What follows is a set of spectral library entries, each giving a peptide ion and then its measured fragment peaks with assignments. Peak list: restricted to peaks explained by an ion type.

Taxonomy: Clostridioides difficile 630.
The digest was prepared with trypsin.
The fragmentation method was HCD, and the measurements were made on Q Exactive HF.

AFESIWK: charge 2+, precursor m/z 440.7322
120.081 (1.00) [F immonium]
129.103 (0.04) [y1-H2O]
130.087 (0.04) [y1-NH3]
147.113 (0.08) [y1]
159.092 (0.22) [W immonium]
191.118 (0.63) [a2]
199.072 (0.03) [ES-H2O internal]
217.083 (0.03) [ES internal]
219.113 (0.10) [b2]
249.123 (0.06) [FE-CO internal]
277.118 (0.03) [FE internal]
300.171 (0.01) [IW internal]
312.156 (0.09) [ESI-H2O internal]
315.184 (0.04) [y2-H2O]
316.165 (0.05) [y2-NH3]
330.167 (0.05) [ESI internal]
333.193 (0.40) [y2]
346.140 (0.01) [FES-H2O internal]
364.152 (0.02) [FES internal]
446.277 (0.04) [y3]
516.247 (0.04) [ESIW internal]
533.309 (0.16) [y4]
644.340 (0.09) [y5-H2O]
662.351 (0.32) [y5]
809.420 (0.08) [y6]
Match confidence: high, 99%

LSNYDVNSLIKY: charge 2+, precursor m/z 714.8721
136.076 (0.46) [Y immonium]
173.129 (0.49) [a2]
201.124 (0.41) [b2]
293.150 (0.09) [y2-NH3]
297.156 (0.21) [b3-H2O]
310.177 (1.00) [y2]
315.167 (0.44) [b3]
329.147 (0.07) [DVN internal]
393.139 (0.11) [NYD internal]
416.178 (0.18) [DVNS internal]
423.261 (0.11) [y3]
428.251 (0.11) [NSLI internal]
623.375 (0.10) [y5]
692.330 (0.08) [b6]
737.419 (0.25) [y6]
806.370 (0.11) [b7]
836.487 (0.28) [y7]
951.514 (0.50) [y8]
1114.575 (0.25) [y9]
1228.618 (0.21) [y10]
1315.653 (0.12) [y11]
Match confidence: high, 99%

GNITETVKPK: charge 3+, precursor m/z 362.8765
102.056 (0.11) [E immonium]
129.103 (1.00) [y1-H2O]
130.087 (0.30) [y1-NH3]
147.113 (0.32) [y1]
155.045 (0.16) [b2-NH3]
172.072 (0.18) [b2]
226.155 (0.13) [y2-H2O]
244.167 (0.27) [y2]
342.209 (0.14) [y6-H2O++]
372.262 (0.14) [y3]
392.734 (0.06) [y7-H2O++]
401.738 (0.13) [y7++]
471.331 (0.09) [y4]
572.377 (0.38) [y5]
683.411 (0.04) [y6-H2O]
701.416 (0.15) [y6]
802.468 (0.12) [y7]
Match confidence: high, 99%

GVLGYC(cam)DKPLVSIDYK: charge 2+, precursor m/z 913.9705
129.103 (0.90) [a2]
130.087 (0.12) [y1-NH3]
136.076 (0.85) [Y immonium]
147.113 (0.52) [y1]
157.098 (0.13) [b2]
276.065 (0.09) [C(cam)D internal]
292.167 (0.08) [y2-H2O]
310.176 (1.00) [y2]
404.159 (0.09) [C(cam)DK internal]
425.205 (0.27) [y3]
538.289 (0.07) [y4]
625.327 (0.34) [y5]
765.329 (0.08) [b7]
835.931 (0.26) [y14++]
934.529 (0.64) [y8]
1062.633 (0.20) [y9]
1177.635 (0.11) [y10]
1337.672 (0.23) [y11]
1517.766 (0.11) [b14]
Match confidence: high, 99%

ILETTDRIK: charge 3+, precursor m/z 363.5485
102.056 (0.16) [E immonium]
129.103 (0.23) [y1-H2O]
130.087 (0.26) [y1-NH3]
147.113 (0.22) [y1]
185.093 (0.18) [TT-H2O internal]
199.181 (0.57) [a2]
203.102 (0.13) [TT internal]
215.139 (0.62) [LE-CO internal]
227.176 (0.08) [b2]
243.135 (0.33) [LE internal]
260.198 (0.06) [y2]
316.691 (0.10) [y5++]
358.208 (0.05) [y6-H2O++]
367.214 (0.22) [y6++]
399.276 (0.05) [y3-NH3]
416.299 (0.45) [y3]
422.730 (0.50) [y7-H2O++]
431.734 (0.11) [y7++]
479.277 (0.05) [y8-H2O++]
488.277 (0.12) [y8++]
513.314 (0.07) [y4-H2O]
514.305 (0.07) [y4-NH3]
531.326 (0.30) [y4]
614.361 (0.08) [y5-H2O]
632.373 (0.58) [y5]
715.409 (0.09) [y6-H2O]
733.421 (1.00) [y6]
844.454 (0.16) [y7-H2O]
862.467 (0.20) [y7]
Match confidence: high, 99%